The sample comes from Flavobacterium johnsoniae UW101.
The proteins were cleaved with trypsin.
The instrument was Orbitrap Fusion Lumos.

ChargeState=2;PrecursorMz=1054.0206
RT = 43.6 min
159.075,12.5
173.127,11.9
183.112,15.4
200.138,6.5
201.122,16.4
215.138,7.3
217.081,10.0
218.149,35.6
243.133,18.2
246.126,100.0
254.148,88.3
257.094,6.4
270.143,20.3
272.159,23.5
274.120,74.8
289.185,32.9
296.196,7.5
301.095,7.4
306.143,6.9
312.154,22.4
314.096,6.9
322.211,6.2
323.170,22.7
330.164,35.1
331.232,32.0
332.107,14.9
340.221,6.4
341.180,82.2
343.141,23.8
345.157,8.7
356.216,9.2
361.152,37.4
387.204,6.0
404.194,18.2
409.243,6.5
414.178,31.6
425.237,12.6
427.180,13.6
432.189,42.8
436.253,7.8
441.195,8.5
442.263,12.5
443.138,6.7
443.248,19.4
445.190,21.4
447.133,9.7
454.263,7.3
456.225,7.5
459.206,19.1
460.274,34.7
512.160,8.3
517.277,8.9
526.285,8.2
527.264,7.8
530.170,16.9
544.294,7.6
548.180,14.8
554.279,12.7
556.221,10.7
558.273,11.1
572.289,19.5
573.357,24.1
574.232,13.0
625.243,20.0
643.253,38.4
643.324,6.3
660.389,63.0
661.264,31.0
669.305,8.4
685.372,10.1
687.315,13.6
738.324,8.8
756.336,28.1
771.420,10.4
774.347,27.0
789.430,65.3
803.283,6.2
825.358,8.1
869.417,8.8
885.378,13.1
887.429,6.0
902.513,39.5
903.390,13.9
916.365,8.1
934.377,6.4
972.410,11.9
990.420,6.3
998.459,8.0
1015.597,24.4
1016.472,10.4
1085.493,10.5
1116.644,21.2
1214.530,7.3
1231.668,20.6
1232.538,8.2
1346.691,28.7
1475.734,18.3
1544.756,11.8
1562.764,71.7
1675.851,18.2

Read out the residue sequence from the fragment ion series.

For precursor m/z 1054.0206 and charge 2+: neutral mass 2106.027 Da.

For the y series, read from the C-terminus and start from water plus a proton (19.018):
y2 218.149: +199.131 = possibly A + K
y3 331.232: +113.083 = L/I
y4 460.274: +129.042 = E
y5 573.357: +113.083 = L/I
y6 660.389: +87.032 = S
y7 789.430: +129.041 = E
y8 902.513: +113.083 = L/I
y9 1015.597: +113.084 = L/I
y10 1116.644: +101.047 = T
y11 1231.668: +115.024 = D
y12 1346.691: +115.023 = D
y13 1475.734: +129.043 = E
y14 1562.764: +87.030 = S
y15 1675.851: +113.087 = L/I
End of the y ladder to MH+: 431.18 = a stretch of undetermined residues

b series (read from the N-terminus; start 1.007, a proton):
b2 159.075: +158.068 = possibly A + S, or G + T
b3 272.159: +113.084 = L/I
b4 432.189: +160.030 = C(+57.02)

Together the steps give [158.068]LC[+57.0215]LSEDDTLLESLEL[199.131], with each open stretch written as its mass. I and L are not distinguished.

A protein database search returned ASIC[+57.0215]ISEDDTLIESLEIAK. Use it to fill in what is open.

AS accounts for the 158.068 gap (calc. 158.069).
AK accounts for the 199.131 gap (calc. 199.132).
Total: 2106.040 Da calculated, 2106.027 Da from the precursor.

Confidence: firm
Ions assigned: 159.08 = b_2 | 200.14 = y_2-18 | 201.12 = y_2-17 | 218.15 = y_2 | 254.15 = b_3-18 | 272.16 = b_3 | 312.15 = internal ISE-18 | 314.10 = internal SED-18 | 330.16 = internal ISE | 331.23 = y_3 | 332.11 = internal SED | 343.14 = internal SIC[+57.0215]-18 | 356.22 = internal LIE | 361.15 = internal SIC[+57.0215] | 387.20 = internal IC[+57.0215]I | 404.19 = a_4 | 414.18 = b_4-18 | 432.19 = b_4 | 442.26 = y_4-18 | 443.25 = y_4-17 | 445.19 = internal ISED | 447.13 = internal SEDD | 459.21 = internal ESLE | 460.27 = y_4 | 527.26 = b_5-18 | 573.36 = y_5 | 660.39 = y_6 | 771.42 = y_7-18 | 789.43 = y_7 | 902.51 = y_8 | 1015.60 = y_9 | 1116.64 = y_10 | 1231.67 = y_11 | 1346.69 = y_12 | 1475.73 = y_13 | 1544.76 = y_14-18 | 1562.76 = y_14 | 1675.85 = y_15